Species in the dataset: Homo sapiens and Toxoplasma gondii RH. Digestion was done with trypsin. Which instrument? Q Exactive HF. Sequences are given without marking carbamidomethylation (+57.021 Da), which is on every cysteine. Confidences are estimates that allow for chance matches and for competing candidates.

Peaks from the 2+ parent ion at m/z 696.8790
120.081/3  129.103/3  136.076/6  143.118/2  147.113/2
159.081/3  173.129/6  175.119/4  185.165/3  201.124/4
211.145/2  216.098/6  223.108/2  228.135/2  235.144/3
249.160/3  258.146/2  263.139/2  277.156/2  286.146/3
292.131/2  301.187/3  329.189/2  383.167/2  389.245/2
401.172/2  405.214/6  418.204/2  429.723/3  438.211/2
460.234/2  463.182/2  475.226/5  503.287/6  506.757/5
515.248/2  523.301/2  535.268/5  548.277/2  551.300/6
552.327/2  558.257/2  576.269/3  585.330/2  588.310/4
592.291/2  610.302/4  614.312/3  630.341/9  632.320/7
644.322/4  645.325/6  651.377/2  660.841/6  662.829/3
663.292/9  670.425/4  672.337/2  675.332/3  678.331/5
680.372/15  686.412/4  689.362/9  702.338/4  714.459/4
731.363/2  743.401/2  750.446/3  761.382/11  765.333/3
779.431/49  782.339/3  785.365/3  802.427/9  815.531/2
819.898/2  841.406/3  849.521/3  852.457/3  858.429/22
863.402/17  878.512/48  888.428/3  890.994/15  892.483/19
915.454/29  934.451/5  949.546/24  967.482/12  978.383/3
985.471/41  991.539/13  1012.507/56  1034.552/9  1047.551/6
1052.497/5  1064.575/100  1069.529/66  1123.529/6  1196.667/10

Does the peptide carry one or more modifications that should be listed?
Yes, it carries deamidation on N5.

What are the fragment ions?
y1 (175.119); y3 (389.245); y5 (680.372); y6 (779.431); y7 (878.512); y8 (949.546); y9 (1064.575); b3 (216.098); b6 (515.248); b7 (614.312); y9-NH3 (1047.551); int. GGL (228.135); int. QYL (405.214); immonium Y (136.076)

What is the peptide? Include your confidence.
  TGGLN[Deamidated]AVVQYLTR, 99%

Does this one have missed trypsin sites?
No.

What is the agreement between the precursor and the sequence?
With a calculated m/z of 696.8777, the error comes to +1.8 ppm.